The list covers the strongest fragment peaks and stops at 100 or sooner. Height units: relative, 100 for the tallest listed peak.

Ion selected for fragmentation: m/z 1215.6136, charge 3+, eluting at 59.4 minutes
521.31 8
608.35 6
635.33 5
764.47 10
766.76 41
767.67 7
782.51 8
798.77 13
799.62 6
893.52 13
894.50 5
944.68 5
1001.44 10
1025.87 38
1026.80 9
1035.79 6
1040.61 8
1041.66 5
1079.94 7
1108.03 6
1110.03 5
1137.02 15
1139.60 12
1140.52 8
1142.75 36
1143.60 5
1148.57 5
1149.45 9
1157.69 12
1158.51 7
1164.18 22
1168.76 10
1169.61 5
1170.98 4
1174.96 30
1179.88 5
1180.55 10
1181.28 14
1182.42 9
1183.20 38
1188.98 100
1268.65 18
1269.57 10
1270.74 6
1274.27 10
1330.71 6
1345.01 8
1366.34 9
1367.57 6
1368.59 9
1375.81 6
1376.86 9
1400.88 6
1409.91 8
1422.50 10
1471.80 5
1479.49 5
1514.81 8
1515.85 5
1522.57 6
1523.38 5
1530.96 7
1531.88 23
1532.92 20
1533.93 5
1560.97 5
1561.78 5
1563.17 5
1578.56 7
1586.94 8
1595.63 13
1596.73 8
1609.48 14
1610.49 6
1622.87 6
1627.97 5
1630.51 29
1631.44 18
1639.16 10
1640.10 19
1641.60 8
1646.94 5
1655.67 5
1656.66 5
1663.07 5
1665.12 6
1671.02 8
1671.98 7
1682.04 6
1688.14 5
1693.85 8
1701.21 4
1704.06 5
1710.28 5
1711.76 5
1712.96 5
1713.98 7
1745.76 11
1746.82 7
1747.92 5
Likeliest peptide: (itraq8)-SENEEFVEVGRLGPSDYFGEIALLM(ox)NRPR
Confidence: good
Mass error: -1.6 ppm | Intensity explained: 28% | Bonds covered: 11 of 28 | Stretches of unproven order: S1-E2, V7-E8, V9-L12, G13-D16, Y17-L23, L24-N26, R27-P28
Interpreted peaks:
798.77,y13++
1188.98,y21++
1376.86,y24++
521.31,b2
635.33,b3
764.47,b4
893.52,b5
1040.61,b6
1268.65,b8
1693.85,b12
1025.87,b16++
1422.50,b23++
1609.48,b26++
1157.69,b28+++
1139.60,b7 or y20++
894.50,b5 isotope
1041.66,b6 isotope
1269.57,b8 isotope

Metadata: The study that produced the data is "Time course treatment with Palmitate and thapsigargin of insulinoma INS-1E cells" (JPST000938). In terms of species, the sample is from Rattus rattus. The sample: material: INS-1E insulinoma cells; strain: INS-1E. Protease used: trypsin. The spectra come from LTQ Orbitrap Velos, and fragmentation was by CID. Expect fragment mass errors of up to 0.5 m/z.